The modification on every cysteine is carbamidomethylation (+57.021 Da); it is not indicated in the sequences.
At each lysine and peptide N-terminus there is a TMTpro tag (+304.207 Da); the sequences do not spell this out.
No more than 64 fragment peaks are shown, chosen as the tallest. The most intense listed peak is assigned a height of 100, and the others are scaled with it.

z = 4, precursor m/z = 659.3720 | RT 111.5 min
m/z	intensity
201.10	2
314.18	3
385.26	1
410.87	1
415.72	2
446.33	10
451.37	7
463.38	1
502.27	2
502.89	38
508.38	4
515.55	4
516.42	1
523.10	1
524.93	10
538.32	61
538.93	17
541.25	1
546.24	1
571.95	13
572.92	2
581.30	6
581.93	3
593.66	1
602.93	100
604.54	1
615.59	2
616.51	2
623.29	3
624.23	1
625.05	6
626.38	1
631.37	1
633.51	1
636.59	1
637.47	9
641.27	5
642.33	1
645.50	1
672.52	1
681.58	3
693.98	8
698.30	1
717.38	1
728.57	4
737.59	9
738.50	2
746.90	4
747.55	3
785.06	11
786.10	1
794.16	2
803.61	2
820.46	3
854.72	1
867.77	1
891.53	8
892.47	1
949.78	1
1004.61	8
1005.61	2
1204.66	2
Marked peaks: [(451.37, "y1"), (508.38, "y2"), (623.29, "y3"), (524.93, "y7 2+"), (581.30, "y8 2+"), (625.05, "y9 2+"), (681.58, "y10 2+"), (746.90, "y11 2+"), (571.95, "b8 2+"), (637.47, "b9 2+"), (693.98, "b10 2+"), (820.46, "y5-H2O"), (728.57, "b11-H2O 2+"), (785.06, "b12-H2O 2+"), (737.59, "y4 or b11 2+"), (624.23, "y3 M+1")]
Peptide call: DPEALAQLMLSIPLTNDGK
Chance of being right: 0.99
Calculated mass: 2633.4595 Da
Intensity explained: 24%
Source protein: DCC-interacting protein 13-beta (APPL2, Q8NEU8)
Protein positions: 621-639
Protein's organism: Homo sapiens
Stretches of unproven order: D1-L8, P13-N16

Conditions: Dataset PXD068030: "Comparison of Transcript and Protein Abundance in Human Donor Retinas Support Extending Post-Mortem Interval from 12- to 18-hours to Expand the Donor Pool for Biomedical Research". The sample was prepared from Homo sapiens. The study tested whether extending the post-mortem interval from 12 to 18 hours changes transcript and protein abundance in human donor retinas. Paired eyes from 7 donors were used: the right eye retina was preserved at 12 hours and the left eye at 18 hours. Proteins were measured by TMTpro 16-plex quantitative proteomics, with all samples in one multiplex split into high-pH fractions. The sample: material: retina (macular punch inferior to fovea); mixed in multiplex: post-mortem interval 12 h and 18 h, 7 donors; fraction: high pH fraction 33% acetonitrile. The protease here was trypsin. Instrument = Orbitrap Eclipse; fragmentation = CID. Fragment masses are of low resolution, good to about 0.5 m/z.